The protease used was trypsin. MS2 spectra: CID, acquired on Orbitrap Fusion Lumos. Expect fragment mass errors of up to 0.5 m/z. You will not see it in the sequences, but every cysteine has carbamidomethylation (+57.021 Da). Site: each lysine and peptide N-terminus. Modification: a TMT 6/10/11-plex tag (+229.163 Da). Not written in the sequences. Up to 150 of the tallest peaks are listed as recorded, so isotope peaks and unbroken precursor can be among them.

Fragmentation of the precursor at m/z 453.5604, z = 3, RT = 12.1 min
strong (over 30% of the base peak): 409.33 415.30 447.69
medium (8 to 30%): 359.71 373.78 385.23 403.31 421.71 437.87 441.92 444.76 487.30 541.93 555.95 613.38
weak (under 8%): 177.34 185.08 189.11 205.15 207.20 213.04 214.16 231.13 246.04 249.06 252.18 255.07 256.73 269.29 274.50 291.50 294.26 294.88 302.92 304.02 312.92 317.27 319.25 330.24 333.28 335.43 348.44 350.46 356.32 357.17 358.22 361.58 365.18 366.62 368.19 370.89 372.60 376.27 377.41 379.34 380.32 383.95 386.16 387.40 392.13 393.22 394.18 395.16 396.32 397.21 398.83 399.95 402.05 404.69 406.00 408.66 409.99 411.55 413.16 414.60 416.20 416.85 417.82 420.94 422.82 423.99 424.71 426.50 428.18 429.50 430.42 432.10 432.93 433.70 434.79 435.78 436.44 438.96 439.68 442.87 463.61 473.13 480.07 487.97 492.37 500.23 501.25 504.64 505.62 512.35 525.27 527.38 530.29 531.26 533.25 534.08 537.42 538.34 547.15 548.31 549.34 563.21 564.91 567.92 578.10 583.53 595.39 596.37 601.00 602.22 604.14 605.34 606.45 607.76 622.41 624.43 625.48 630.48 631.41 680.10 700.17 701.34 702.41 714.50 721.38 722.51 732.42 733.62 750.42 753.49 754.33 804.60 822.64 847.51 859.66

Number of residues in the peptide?
Residues: 10.

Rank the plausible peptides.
{"QGPPHINHDD": "99%"}

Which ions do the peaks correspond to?
249.06 y2
368.19 y3-H2O
373.78 b5++
409.33 b9+++
415.30 b2
416.20 b2 iso1
421.71 b6-H2O++ or b6-NH3++
430.42 b6++
447.69 precursor-H2O+++
487.30 b7++
500.23 y4
501.25 y4 iso1
555.95 b8++
613.38 y5 or b9++
750.42 y6
847.51 y7
859.66 b6